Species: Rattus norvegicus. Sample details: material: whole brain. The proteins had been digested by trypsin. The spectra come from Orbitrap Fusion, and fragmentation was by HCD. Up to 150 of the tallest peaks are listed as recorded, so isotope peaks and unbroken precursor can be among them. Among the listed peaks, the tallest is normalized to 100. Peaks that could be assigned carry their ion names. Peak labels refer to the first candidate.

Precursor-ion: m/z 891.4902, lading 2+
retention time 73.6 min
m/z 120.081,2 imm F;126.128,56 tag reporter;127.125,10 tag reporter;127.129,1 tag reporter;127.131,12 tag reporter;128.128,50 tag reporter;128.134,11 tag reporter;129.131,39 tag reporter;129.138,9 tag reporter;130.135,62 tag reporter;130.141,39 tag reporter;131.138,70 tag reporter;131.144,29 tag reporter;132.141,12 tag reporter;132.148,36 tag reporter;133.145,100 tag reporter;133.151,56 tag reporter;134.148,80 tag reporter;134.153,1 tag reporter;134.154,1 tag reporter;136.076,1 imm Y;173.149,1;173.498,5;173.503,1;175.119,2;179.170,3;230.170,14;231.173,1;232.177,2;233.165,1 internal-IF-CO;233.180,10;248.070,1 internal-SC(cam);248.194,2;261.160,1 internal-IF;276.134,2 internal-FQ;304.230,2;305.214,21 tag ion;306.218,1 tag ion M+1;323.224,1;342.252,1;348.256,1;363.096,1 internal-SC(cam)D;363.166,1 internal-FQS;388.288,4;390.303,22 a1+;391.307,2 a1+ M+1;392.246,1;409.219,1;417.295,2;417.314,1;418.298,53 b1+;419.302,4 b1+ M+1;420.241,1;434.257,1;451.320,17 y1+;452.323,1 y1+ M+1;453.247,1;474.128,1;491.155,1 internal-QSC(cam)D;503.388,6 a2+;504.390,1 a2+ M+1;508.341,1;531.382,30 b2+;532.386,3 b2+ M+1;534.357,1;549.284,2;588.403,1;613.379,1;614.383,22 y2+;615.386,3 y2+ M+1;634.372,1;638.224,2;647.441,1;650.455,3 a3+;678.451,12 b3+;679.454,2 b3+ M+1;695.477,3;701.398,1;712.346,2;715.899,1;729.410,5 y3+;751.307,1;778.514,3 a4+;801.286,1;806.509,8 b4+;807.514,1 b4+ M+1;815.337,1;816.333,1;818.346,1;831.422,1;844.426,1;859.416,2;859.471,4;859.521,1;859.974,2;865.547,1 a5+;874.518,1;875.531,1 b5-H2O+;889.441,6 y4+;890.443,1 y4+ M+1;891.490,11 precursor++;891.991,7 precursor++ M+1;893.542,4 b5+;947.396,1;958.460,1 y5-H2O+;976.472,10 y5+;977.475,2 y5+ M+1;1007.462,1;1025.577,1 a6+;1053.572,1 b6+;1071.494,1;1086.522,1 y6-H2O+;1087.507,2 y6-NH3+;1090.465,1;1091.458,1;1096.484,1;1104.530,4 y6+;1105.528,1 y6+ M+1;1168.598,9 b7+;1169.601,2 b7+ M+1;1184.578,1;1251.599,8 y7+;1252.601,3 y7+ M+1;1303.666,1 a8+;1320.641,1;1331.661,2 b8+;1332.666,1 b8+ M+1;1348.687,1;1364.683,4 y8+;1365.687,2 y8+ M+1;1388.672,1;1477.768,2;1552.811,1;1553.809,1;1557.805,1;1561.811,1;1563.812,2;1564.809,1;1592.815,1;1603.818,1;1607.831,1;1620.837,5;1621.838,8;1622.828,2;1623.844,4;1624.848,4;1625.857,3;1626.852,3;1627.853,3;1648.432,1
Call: (tmtpro)-LIFQSC(cam)DYK(tmtpro)
ID confidence: near certain
Modified residues: a TMTpro tag on the N-terminus, carbamidomethylation on C6 and a TMTpro tag on K9
Chemical formula: C69[13C]14H130N14[15N]4O22S
Precursor mass error: -1.1 ppm
Share of listed intensity explained: 88%
Bonds covered: 8 of 8
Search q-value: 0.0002
Precursor neutral mass: 1780.966 Da